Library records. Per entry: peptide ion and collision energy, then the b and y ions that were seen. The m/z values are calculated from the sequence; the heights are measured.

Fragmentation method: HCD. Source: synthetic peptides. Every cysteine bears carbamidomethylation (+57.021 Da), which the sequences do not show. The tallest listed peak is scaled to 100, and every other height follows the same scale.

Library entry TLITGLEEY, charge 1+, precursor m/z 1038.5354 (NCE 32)
182.081 25.0 [y1], 215.139 100.0 [b2], 311.124 7.0 [y2], 328.223 24.0 [b3], 429.271 16.0 [b4], 440.166 5.0 [y3], 486.292 44.0 [b5], 599.376 14.0 [b6], 711.320 6.0 [y6], 728.419 6.0 [b7]
857.461 2.0 [b8]

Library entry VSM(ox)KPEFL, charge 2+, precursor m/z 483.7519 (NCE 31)
132.102 59.0 [y1], 187.108 32.0 [b2], 279.170 37.0 [y2], 334.143 3.0 [b3], 434.218 17.0 [y7 2+], 462.238 4.0 [b4], 505.266 85.0 [y4], 633.361 44.0 [y5], 688.333 21.0 [b6], 780.396 27.0 [y6]
835.402 16.0 [b7], 867.428 100.0 [y7]

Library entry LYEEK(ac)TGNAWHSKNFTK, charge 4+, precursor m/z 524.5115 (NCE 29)
147.113 15.0 [y1], 248.160 8.0 [y2], 277.155 28.0 [b2], 353.176 5.0 [b5 2+], 362.703 1.0 [y6 2+], 395.229 3.0 [y3], 403.700 1.0 [b6 2+], 406.197 14.0 [b3], 431.233 11.0 [y7 2+], 464.234 3.0 [y12 3+]
509.272 6.0 [y4], 520.935 7.0 [y13 3+], 535.240 15.0 [b4], 559.791 23.0 [y9 2+], 616.812 29.0 [y10 2+], 645.323 100.0 [y11 2+], 650.311 3.0 [b16 3+], 695.847 84.0 [y12 2+], 705.345 6.0 [b5], 724.399 15.0 [y6]
780.900 10.0 [y13 2+], 845.421 12.0 [y14 2+], 861.458 17.0 [y7], 909.942 3.0 [y15 2+], 1047.537 4.0 [y8], 1118.574 1.0 [y9]

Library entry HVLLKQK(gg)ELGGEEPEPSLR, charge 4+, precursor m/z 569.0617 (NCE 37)
175.119 11.0 [y1], 236.648 11.0 [y4 2+], 237.135 28.0 [b2], 288.203 3.0 [y2], 349.695 10.0 [y6 2+], 350.219 7.0 [b3], 375.235 10.0 [y3], 463.303 6.0 [b4], 472.288 100.0 [y4], 545.822 2.0 [b8 2+]
591.398 1.0 [b5], 601.330 10.0 [y5], 630.875 3.0 [b10 2+], 659.385 3.0 [b11 2+], 698.383 36.0 [y6], 700.376 2.0 [b18 3+], 719.456 2.0 [b6], 723.907 5.0 [b12 2+], 788.428 5.0 [b13 2+], 827.426 2.0 [y7]
961.594 1.0 [b7]